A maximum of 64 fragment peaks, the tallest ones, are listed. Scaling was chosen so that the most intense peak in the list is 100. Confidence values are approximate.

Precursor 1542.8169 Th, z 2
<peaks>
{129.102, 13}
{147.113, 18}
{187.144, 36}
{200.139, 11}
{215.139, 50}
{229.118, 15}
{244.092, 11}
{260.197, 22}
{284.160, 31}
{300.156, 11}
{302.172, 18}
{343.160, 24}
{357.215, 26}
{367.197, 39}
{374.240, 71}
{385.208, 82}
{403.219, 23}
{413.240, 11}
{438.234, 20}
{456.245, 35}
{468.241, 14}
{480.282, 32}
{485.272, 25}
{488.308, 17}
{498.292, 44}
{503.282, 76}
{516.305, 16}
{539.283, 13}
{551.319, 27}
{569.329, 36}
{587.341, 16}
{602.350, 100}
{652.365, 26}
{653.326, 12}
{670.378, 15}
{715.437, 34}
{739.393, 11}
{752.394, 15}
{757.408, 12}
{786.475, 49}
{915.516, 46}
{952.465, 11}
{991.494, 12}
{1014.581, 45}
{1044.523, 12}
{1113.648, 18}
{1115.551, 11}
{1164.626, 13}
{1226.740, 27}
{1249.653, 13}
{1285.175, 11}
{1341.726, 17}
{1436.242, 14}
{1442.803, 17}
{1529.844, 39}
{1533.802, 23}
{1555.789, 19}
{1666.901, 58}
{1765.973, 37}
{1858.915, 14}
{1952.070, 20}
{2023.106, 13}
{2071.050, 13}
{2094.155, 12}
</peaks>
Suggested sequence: TLSTIATSTDAASVVHSTDLVVEAIVENLK
How sure: 99%
Runners-up: none close
Theoretical neutral mass: 3083.6238 Da; Error: -1.5 ppm; Share of listed intensity explained: 85%; Protein match: Hydroxyacyl-coenzyme A dehydrogenase, mitochondrial (HADH, Q16836); Position in protein: 96-125
Peaks accounted for:
| m/z | ion |
|---|---|
| 147.113 | y1+ |
| 260.197 | y2+ |
| 374.240 | y3+ |
| 503.282 | y4+ |
| 602.350 | y5+ |
| 715.437 | y6+ |
| 786.475 | y7+ |
| 915.516 | y8+ |
| 1014.581 | y9+ |
| 1113.648 | y10+ |
| 1226.740 | y11+ |
| 1442.803 | y13+ |
| 1529.844 | y14+ |
| 1666.901 | y15+ |
| 1765.973 | y16+ |
| 1952.070 | y18+ |
| 2023.106 | y19+ |
| 2094.155 | y20+ |
| 1249.653 | y24++ |
| 1285.175 | y25++ |
| 1341.726 | y26++ |
| 215.139 | b2+ |
| 302.172 | b3+ |
| 403.219 | b4+ |
| 516.305 | b5+ |
| 587.341 | b6+ |
| 991.494 | b10+ |
| 1555.789 | b16+ |
| 1858.915 | b19+ |
| 2071.050 | b21+ |
| 129.102 | y1-H2O+ |
| 357.215 | y3-NH3+ |
| 485.272 | y4-H2O+ |
| 284.160 | b3-H2O+ |
| 385.208 | b4-H2O+ |
| 498.292 | b5-H2O+ |
| 569.329 | b6-H2O+ |
| 670.378 | b7-H2O+ |
| 757.408 | b8-H2O+ |
| 1044.523 | b11-H2O+ |
| 1115.551 | b12-H2O+ |
| 187.144 | a2+ |
| 488.308 | a5+ |
| 1533.802 | p-H2O++ |
| 229.118 | int(DL) |
| 244.092 | int(EN) |
| 300.156 | int(VEA) |
| 343.160 | int(VEN) |
| 413.240 | int(VEAI) |
| 456.245 | int(IVEN) |

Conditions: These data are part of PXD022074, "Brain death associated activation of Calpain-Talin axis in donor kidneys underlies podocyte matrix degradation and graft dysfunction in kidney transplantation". The sample derives from Homo sapiens. Recorded for this sample: run type: fraction series; material: kidney cortex biopsy, pooled; fraction: gel slice 17. The digesting enzyme was trypsin. The data come from Q Exactive HF.